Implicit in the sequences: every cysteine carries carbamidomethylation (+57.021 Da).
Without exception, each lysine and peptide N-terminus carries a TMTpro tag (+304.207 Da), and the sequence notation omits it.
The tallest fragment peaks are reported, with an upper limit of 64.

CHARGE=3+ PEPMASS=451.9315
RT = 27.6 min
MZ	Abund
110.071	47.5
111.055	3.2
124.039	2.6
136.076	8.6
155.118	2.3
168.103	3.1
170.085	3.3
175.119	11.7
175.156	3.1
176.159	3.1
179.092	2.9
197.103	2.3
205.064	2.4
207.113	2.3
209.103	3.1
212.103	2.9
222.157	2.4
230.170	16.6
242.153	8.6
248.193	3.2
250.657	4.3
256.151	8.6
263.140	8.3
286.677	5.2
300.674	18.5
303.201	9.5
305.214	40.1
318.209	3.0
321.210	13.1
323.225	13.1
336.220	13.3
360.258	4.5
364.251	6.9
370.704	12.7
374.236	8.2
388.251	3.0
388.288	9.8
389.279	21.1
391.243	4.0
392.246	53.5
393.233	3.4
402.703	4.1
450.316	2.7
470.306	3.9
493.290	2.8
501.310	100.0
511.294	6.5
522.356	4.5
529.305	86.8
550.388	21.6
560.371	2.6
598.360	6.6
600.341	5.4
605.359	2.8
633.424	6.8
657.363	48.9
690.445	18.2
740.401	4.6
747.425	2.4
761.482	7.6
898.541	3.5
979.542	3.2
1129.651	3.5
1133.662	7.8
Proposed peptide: SHAGM[Oxidation]VK (confident)
Modifications: oxidation on M5
Theoretical neutral mass: 1352.7732 Da
Backbone bonds with an ion: 5 of 6
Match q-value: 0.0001
Source protein: Golgi-resident adenosine 3',5'-bisphosphate 3'-phosphatase (Bpnt2, Q80V26)
Residues: 242-248
Order taken from the database: V6-K7
Fragment ions: {"imm. H": 110.071, "internal-GM[Oxidation]": 205.064, "internal-HA": 209.103, "b2-H2O(2+)": 256.151, "b3(2+)": 300.674, "intact tag": 305.214, "a1": 364.251, "b1": 392.246, "b5(2+)": 402.703, "a2": 501.310, "b2-H2O": 511.294, "b2": 529.305, "y2": 550.388, "b3": 600.341, "y3-CH4SO": 633.424, "b4": 657.363, "y4-CH4SO": 690.445, "b5-CH4SO": 740.401, "y5-CH4SO": 761.482, "y6-CH4SO": 898.541}

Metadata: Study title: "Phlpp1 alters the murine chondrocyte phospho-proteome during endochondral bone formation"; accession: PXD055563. Origin (species): Mus musculus. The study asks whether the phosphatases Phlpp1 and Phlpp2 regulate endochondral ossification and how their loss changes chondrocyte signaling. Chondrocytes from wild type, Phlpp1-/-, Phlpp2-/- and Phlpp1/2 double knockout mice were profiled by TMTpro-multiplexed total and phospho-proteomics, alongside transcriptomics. Recorded for this sample: material: chondrocytes; extract: total protein (unenriched); fraction: 07. For digestion, trypsin was used. Data acquired on Orbitrap Fusion Lumos.